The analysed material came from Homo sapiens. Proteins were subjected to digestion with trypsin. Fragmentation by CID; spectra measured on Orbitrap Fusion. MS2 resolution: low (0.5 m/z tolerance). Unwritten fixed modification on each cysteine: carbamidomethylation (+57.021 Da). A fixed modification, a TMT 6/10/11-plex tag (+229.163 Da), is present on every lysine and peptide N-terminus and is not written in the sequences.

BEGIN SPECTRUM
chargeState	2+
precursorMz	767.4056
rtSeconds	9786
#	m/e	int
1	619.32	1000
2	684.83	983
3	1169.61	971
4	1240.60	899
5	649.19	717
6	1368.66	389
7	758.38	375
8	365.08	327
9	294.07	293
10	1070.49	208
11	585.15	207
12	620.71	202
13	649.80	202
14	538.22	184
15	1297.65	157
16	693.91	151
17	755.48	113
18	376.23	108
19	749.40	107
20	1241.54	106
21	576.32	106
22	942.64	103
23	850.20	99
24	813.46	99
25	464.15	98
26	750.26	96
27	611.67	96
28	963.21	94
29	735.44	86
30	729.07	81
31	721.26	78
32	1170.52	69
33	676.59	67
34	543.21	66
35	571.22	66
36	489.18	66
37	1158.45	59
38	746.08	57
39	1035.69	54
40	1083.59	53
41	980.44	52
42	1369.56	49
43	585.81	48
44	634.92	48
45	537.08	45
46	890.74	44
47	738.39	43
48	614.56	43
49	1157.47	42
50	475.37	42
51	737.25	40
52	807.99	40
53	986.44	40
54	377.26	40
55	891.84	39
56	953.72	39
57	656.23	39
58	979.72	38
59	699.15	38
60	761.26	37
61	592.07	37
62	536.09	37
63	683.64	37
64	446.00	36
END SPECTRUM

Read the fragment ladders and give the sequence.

The precursor at m/z 767.4056 with charge 2+ has a neutral mass of 1532.797 Da.

Starting from water plus a proton (19.018), the y series reads from the C-terminus:
y 294.07: +275.05 = perhaps C(+57.02) + D, or F + Q, or M(+15.99) + Q (order unknown)
y 365.08: +71.01 = A
y 464.15: +99.07 = V
y 592.07: +127.92 = Q
y 721.26: +129.19 = E
y 850.20: +128.94 = E
Last y ion to MH+: 683.60 = perhaps K(+229.16) + P, after taking off the terminal +229.16 (order unknown)

The b ions, taken from the N-terminus, build up from a proton (1.007):
b 571.22: +570.21 = an unresolved gap
b 813.46: +242.24 = perhaps E + L/I, or N + Q (order unknown)
b 1070.49: +257.03 = perhaps A + W, or C(+57.02) + P, or E + Q, or R + T (order unknown)
b 1169.61: +99.12 = V
b 1240.60: +70.99 = A
b 1297.65: +57.05 = G
b 1368.66: +71.01 = A
From: last b ion; to: whole peptide (MH+ - H2O); difference: 147.13 = maybe F, or M(+15.99)

Between the cleavages of b 571.22 and y 850.20, by the precursor mass: 113.39 = L/I

Sequence with mass gaps: (570.21 Da)LEEQVAGA(147.13 Da). I and L are not distinguished.

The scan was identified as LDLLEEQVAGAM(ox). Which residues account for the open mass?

(tmt)-LDL weighs 570.358, for the gap of 570.21.
M(ox) weighs 147.035, for the gap of 147.13.
Its calculated mass is 1532.796 Da, and the precursor gives 1532.797.

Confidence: 99%
Identified fragments:
mz,ion
294.07,y3+
365.08,y4+
464.15,y5+
571.22,b3+
592.07,y6+
721.26,y7+
758.38,precursor-H2O++
813.46,b5+
850.20,y8+
1070.49,b7+
1169.61,b8+
1170.52,b8+ isotope
1240.60,b9+
1241.54,b9+ isotope
1297.65,b10+
1368.66,b11+
1369.56,b11+ isotope